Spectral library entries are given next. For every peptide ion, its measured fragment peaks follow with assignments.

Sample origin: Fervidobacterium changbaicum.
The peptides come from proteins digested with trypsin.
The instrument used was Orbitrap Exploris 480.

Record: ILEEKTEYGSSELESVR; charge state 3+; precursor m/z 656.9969
peak 120.080 I=21 / peak 129.102 I=61 / peak 136.076 I=32 <Imm-Y> / peak 147.112 I=10 / peak 175.119 I=25 <y1>
peak 187.144 I=9 / peak 199.180 I=100 <a2> / peak 215.139 I=20 <internal-LE-28> / peak 217.082 I=10 <internal-SE> / peak 226.552 I=40
peak 227.175 I=32 <b2> / peak 229.155 I=8 / peak 231.097 I=11 <internal-TE> / peak 233.163 I=8 / peak 240.134 I=20 <internal-EK-18>
peak 243.134 I=12 <internal-LE> / peak 258.145 I=8 <internal-EK> / peak 262.118 I=13 / peak 361.219 I=31 <y3> / peak 470.226 I=9
peak 488.231 I=9 <internal-EEKT> / peak 490.262 I=40 <y4> / peak 601.295 I=13 / peak 603.346 I=45 <y5> / peak 728.397 I=21
peak 732.380 I=23 / peak 742.864 I=15 <y13(2+)> / peak 819.416 I=31 <y7> / peak 862.910 I=16 / peak 871.908 I=12 <y15(2+)>
peak 906.450 I=21 <y8> / peak 924.526 I=19 / peak 928.449 I=13 <y16(2+)> / peak 963.467 I=54 <y9> / peak 971.497 I=9
peak 1100.518 I=9 / peak 1126.538 I=34 <y10> / peak 1237.577 I=10 / peak 1255.586 I=25 <y11> / peak 1356.625 I=39 <y12>
ID confidence: very strong, 99%

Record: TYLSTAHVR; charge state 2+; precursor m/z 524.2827
peak 129.102 I=10 / peak 130.086 I=2 / peak 136.076 I=24 <Imm-Y> / peak 147.076 I=3 / peak 147.113 I=5
peak 171.076 I=3 / peak 175.119 I=11 <y1> / peak 187.144 I=10 / peak 192.102 I=4 / peak 193.098 I=3
peak 201.123 I=3 <internal-LS> / peak 215.139 I=3 / peak 226.539 I=8 / peak 226.570 I=3 / peak 237.123 I=100 <a2>
peak 245.060 I=3 / peak 249.160 I=6 / peak 265.118 I=32 <b2> / peak 274.187 I=5 <y2> / peak 278.114 I=4
peak 310.141 I=4 / peak 327.167 I=4 / peak 335.685 I=4 <y6(2+)> / peak 392.227 I=3 <y7(2+)> / peak 411.247 I=5 <y3>
peak 473.759 I=3 <y8(2+)> / peak 482.282 I=8 <y4> / peak 491.243 I=5 / peak 531.270 I=6 / peak 583.331 I=14 <y5>
peak 604.329 I=3 / peak 652.356 I=2 <y6-18> / peak 653.342 I=4 <y6-17> / peak 670.363 I=56 <y6> / peak 675.368 I=6
peak 765.445 I=4 / peak 766.426 I=5 <y7-17> / peak 783.446 I=60 <y7> / peak 832.456 I=6 / peak 946.513 I=3 <y8>
ID confidence: very strong, 99%